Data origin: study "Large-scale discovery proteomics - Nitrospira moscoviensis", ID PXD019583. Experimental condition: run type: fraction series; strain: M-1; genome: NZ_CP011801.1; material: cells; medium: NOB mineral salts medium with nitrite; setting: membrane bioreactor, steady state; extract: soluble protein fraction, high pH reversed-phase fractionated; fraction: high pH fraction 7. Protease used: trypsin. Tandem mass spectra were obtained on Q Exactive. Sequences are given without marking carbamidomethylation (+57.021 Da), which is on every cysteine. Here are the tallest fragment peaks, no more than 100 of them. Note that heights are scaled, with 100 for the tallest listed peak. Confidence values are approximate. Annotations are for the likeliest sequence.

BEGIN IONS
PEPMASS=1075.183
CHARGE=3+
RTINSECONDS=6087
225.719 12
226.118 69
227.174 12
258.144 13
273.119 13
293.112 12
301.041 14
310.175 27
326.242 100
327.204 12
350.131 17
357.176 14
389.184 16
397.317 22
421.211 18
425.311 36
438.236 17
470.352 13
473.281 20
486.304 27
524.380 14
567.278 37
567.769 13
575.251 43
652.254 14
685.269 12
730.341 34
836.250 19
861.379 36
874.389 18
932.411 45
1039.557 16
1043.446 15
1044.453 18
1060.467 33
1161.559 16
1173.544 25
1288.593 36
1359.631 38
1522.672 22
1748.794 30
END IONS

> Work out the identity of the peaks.
310.175 is y2, 438.236 is y3, 567.278 is y4, 730.341 is y5, 861.379 is y6, 932.411 is y7, 1060.467 is y8, 1173.544 is y9, 1288.593 is y10, 1359.631 is y11, 1522.672 is y12, 874.389 is y14²⁺, 326.242 is b3, 425.311 is b4, 524.380 is b5, 421.211 is y3-NH3, 1043.446 is y8-NH3, 397.317 is a4, 226.118 is int(PQ), 227.174 is int(LL), 273.119 is int(GNT), 293.112 is int(YE), 350.131 is int(YAD), 357.176 is int(DLQ), 389.184 is int(PQY), 1044.453 is y8-NH3 M+1

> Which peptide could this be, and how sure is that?
VLLVVNTASFCGNTPQYADLQAMYEQYK
Match confidence: confident
Not ruled out: none

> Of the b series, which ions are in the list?
b3, b4 and b5.

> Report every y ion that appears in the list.
y2, y3, y4, y5, y6, y7, y8, y9, y10, y11, y12 and y14.

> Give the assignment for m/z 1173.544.
m/z 1173.544 is identified as y9, representing the last 9 residues (LQAMYEQYK), charge 1+.